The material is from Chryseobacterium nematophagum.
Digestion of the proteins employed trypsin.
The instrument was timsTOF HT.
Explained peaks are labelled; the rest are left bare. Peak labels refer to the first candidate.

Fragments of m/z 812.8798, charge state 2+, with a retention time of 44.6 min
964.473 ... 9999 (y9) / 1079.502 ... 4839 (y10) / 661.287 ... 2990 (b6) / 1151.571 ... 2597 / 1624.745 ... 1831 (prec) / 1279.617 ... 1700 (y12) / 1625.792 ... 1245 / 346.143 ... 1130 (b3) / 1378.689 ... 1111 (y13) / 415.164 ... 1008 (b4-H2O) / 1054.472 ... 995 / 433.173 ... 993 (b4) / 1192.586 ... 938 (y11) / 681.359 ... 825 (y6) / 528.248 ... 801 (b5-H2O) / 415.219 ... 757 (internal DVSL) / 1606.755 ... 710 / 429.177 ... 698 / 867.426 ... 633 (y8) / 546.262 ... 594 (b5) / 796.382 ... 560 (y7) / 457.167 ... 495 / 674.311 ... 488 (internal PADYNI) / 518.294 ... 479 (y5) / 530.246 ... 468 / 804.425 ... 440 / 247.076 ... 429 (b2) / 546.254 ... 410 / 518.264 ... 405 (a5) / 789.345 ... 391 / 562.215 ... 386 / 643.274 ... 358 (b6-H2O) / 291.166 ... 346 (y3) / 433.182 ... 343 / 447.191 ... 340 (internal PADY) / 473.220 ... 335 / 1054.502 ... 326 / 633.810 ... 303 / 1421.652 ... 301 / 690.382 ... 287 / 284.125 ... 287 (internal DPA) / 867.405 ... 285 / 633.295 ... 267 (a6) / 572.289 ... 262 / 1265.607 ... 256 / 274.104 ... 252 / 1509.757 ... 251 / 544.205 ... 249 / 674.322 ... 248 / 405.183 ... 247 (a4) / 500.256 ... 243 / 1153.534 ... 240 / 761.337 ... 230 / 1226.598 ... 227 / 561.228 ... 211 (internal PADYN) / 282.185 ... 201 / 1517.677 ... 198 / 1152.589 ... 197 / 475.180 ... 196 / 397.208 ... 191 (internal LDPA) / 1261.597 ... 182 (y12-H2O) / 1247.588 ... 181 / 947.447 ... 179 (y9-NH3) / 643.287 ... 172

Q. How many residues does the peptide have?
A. Length: 15 residues.

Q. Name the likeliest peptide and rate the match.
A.
  MDVSLDPADYNISGK	0.99